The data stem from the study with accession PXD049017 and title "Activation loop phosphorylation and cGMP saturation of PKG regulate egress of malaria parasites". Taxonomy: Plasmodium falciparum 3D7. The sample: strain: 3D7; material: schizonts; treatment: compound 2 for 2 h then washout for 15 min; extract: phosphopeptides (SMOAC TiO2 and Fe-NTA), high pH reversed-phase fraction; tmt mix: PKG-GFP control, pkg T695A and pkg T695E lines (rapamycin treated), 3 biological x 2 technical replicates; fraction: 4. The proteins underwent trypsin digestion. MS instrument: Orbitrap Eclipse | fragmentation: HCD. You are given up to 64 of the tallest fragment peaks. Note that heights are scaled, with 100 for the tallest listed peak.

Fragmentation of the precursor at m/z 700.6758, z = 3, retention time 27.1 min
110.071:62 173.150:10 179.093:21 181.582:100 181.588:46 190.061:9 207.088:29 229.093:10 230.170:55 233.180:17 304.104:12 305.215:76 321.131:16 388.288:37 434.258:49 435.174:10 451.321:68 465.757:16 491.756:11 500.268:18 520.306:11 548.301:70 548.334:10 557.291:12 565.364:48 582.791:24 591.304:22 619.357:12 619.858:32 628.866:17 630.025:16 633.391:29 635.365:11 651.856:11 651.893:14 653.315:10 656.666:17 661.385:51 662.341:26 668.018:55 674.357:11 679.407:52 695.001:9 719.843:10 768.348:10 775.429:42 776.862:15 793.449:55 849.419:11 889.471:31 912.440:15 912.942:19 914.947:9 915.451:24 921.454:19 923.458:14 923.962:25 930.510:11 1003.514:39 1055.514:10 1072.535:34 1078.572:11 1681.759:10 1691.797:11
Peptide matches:
#1 (+304.21)-ENINNNS(+79.97)HNNNK(+304.21) (0.99)
Formula: C70[13C]14H137N24[15N]4O32P
Matched intensity: 53%
Bonds covered: 11 of 11
From protein: Polyadenylate-binding protein-interacting protein 1, putative (PF3D7_1107300, Q8IIS9)
Organism: Plasmodium falciparum
Peak labels: 451.32 -> y_1; 565.36 -> y_2; 679.41 -> y_3; 793.45 -> y_4; 930.51 -> y_5; 465.76 -> y_5(2+); 776.86 -> y_10(2+); 434.26 -> b_1; 548.30 -> b_2; 661.39 -> b_3; 775.43 -> b_4; 889.47 -> b_5; 1003.51 -> b_6; 548.33 -> y_2-NH3; 500.27 -> y_6-H3PO4(2+); 557.29 -> y_7-H3PO4(2+); 768.35 -> y_10-NH3(2+); 1072.54 -> b_7-H3PO4; 520.31 -> a_2; 633.39 -> a_3; 668.02 -> precursor-H3PO4(3+); 695.00 -> precursor-NH3(3+); 229.09 -> internal-NN; 110.07 -> immonium H; 305.22 -> whole tag